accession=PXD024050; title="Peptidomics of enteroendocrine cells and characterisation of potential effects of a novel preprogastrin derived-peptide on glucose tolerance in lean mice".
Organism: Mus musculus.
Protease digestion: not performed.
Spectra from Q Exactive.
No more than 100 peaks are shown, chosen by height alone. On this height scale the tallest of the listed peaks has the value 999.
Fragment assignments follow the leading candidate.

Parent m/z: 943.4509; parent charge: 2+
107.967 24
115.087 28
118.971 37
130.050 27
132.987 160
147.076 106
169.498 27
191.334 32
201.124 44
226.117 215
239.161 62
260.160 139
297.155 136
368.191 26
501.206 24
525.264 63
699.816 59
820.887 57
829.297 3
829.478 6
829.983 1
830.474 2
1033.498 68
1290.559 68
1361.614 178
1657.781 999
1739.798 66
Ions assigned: y1-NH3 130.050 | y1 147.076 | a2 201.124 | int. PQ 226.117 | y2 260.160 | int. PQA 297.155 | int. PQAA 368.191 | b5 525.264 | y14-NH3²⁺ 820.887 | y8 1033.498 | y14 1657.781
Peptide: DLPQAAEQDEMRLELQ [0.90]
Chemical formula: C78H128N22O30S
Error: -0.8 ppm
Matched intensity: 71%
Cleavages seen: 5 of 15
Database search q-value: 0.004
From protein: Somatostatin (Sst, P60041)
Protein positions: 72-87
Observed mass: 1884.887 Da